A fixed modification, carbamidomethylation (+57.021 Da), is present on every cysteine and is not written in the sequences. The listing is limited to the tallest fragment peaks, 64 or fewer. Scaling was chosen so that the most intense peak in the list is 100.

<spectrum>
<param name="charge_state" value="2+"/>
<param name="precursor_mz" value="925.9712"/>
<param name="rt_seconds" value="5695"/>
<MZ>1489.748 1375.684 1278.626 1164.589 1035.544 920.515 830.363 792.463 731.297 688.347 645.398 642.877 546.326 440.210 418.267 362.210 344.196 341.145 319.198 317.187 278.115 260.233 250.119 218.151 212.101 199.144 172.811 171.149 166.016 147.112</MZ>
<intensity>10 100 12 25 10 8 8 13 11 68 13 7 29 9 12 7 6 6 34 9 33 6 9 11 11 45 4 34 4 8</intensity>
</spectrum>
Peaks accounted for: 147.11 = y1 +K; 218.15 = y2 +A; 319.20 = y3 +T; 418.27 = y4 +V; 546.33 = y5 +Q; 645.40 = y6 +V; 792.46 = y7 +F; 920.52 = y8 +Q; 1035.54 = y9 +D; 1164.59 = y10 +E; 1278.63 = y11 +N; 1375.68 = y12 +P; 688.35 = y12²⁺; 1489.75 = y13 +N; 199.14 = b2 +VV; 362.21 = b3 +Y; 344.20 = b3-H2O; 171.15 = a2; 212.10 = int(NP); 250.12 = int(YN-CO); 278.12 = int(YN); 341.15 = int(PNE); 731.30 = int(PNEDQF)
Top hit: VVYNPNEDQFVQVTAK
Match confidence: 0.99
Mods: none | Precursor mass error: +3.7 ppm | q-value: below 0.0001 | Protein match: Isoleucine--tRNA ligase (ileS, Q6MKX0) | Location: 869-884 | Measured neutral mass: 1849.928 Da

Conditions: Recorded for this sample: organism: Bdellovibrio bacteriovorus; material: cells; extract: whole cell extract; method: Q Exactive, HCD, 120 min gradient. The digestion used trypsin. Fragmentation was done with HCD.